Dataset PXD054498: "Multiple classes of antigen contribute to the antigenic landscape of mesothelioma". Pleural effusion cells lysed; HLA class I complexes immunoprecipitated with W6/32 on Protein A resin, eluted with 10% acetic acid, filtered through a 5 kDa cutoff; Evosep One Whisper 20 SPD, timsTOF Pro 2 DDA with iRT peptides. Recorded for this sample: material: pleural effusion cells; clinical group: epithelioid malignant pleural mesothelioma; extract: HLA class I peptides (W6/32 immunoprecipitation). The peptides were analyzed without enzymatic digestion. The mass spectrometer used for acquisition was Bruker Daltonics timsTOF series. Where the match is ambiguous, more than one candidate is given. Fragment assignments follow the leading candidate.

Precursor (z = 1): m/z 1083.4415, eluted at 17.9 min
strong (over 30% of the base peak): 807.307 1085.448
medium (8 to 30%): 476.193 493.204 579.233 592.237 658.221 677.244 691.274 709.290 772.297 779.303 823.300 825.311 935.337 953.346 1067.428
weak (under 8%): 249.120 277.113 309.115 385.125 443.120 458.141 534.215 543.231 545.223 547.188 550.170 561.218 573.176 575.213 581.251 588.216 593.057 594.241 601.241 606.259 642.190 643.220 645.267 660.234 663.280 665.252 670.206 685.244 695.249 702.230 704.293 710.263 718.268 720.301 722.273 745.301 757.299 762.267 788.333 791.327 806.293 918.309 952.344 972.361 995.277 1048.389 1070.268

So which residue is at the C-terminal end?
Residue: leucine or isoleucine (L/I).

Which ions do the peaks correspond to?
249.120 is a2; 277.113 is b2; 561.218 is b5-H2O; 579.233 is b5; 592.237 is y5; 720.301 is y6; 806.293 is b7-NH3; 807.307 is y7; 823.300 is b7; 935.337 is b8-NH3; 952.344 is b8

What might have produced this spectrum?
FESQSEDEL (near certain, 99%)